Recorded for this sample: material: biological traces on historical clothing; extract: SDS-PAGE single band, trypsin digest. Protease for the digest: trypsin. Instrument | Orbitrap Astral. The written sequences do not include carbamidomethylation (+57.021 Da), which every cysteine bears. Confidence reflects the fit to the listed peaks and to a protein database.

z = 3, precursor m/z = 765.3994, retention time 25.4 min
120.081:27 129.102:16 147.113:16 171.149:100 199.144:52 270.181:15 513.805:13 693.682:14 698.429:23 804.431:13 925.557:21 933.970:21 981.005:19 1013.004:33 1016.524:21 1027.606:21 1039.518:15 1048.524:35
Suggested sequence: VVAGTGSDM(ox)YSAITGGIGALRGPK
Confidence in the match: highly likely, 90%
PTMs: oxidation on M9
Elemental formula: C98H164N28O33S
Theoretical neutral mass: 2293.1736 Da
Mass error: +1.2 ppm
Explained intensity: 87%
Bonds covered: 8 of 23
Precursor neutral mass: 2293.176 Da
Order taken from the database: G4-T5, G6-D8, M9-I13, G15-I17, G18-P23
Peak annotations:
  147.113 y1
  698.429 y7
  925.557 y10
  513.805 y11^2+
  804.431 y16^2+
  933.970 y19^2+
  1013.004 y21^2+
  1048.524 y22^2+
  199.144 b2
  270.181 b3
  129.102 y1-18
  981.005 y21-64^2+
  1016.524 y22-64^2+
  1039.518 y22-18^2+
  171.149 a2